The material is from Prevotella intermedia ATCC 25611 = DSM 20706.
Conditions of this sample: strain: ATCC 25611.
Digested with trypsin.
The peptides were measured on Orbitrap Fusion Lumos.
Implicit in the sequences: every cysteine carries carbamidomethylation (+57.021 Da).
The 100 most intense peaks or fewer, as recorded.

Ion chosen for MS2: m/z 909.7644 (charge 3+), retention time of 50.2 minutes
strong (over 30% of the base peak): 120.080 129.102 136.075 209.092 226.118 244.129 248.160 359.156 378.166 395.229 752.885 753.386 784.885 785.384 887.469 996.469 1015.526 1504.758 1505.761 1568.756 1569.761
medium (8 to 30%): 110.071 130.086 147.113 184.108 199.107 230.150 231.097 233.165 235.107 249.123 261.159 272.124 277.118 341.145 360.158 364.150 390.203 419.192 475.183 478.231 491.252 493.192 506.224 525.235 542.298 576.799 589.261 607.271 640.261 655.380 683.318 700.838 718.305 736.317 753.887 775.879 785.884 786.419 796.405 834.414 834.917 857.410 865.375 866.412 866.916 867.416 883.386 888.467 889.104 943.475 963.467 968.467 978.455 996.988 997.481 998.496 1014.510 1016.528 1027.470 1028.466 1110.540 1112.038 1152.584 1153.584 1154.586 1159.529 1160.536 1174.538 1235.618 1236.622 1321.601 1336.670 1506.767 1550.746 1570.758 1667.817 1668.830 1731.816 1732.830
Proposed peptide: DKDFTEFIYPATM[Oxidation]HQTMLFFTK
Est. probability: 99%
Calculated monoisotopic mass: 2726.2760 Da
Share of listed intensity explained: 86%
Bonds covered: 18 of 21
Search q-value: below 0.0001
Observed mass: 2726.271 Da
Order not fixed by the main ion series: D1-K2, P10-A11, T12-M13
Matched peaks:
mz,ion
129.102,y1-H2O
784.885,y13++
359.156,b3
248.160,y2
226.118,b2-H2O
1568.756,y13
1504.758,y13-CH4SO
120.080,imm F
378.166,int. FTE
785.384,y13++ iso1
996.469,b8
395.229,y3
752.885,y13-CH4SO++
1505.761,y13-CH4SO iso1
136.075,imm Y
1569.761,y13 iso1
244.129,b2
887.469,y7
753.386,y13-CH4SO++ iso1
1015.526,y8
866.412,y14++
506.224,b4
147.113,y1
785.884,y13++ iso2
834.917,y14-CH4SO++ iso1
866.916,y14++ iso1
1153.584,y9 iso1
1152.584,y9
542.298,y4
341.145,b3-H2O
834.414,y14-CH4SO++
1159.529,b9
360.158,int. FTE-H2O
1506.767,y13-CH4SO iso2
231.097,int. TE
997.481,b8 iso1
1016.528,y8 iso1
883.386,b7
1570.758,y13 iso2
110.071,imm H
867.416,y14++ iso2
753.887,y13-CH4SO++ iso2
736.317,b6
230.150,y2-H2O
233.165,int. FI-CO
261.159,int. FI
491.252,int. TEFI
390.203,int. EFI
277.118,int. EF
775.879,y13-H2O++
1731.816,y14
478.231,a4
1160.536,b9 iso1
655.380,y5
1732.830,y14 iso1
888.467,y7 iso1
130.086,y1-NH3
1668.830,y14-CH4SO iso1
718.305,b6-H2O
576.799,y9++
786.419,y6
700.838,y11++
525.235,int. FTEF
1550.746,y13-H2O
249.123,int. FT
1236.622,y10-CH4SO iso1
589.261,b5-H2O
1154.586,y9 iso2
857.410,y14-H2O++
978.455,b8-H2O
1336.670,y11-CH4SO
968.467,a8
364.150,int. DFT
865.375,b7-H2O
607.271,b5
1235.618,y10-CH4SO
1667.817,y14-CH4SO
493.192,int. DFTE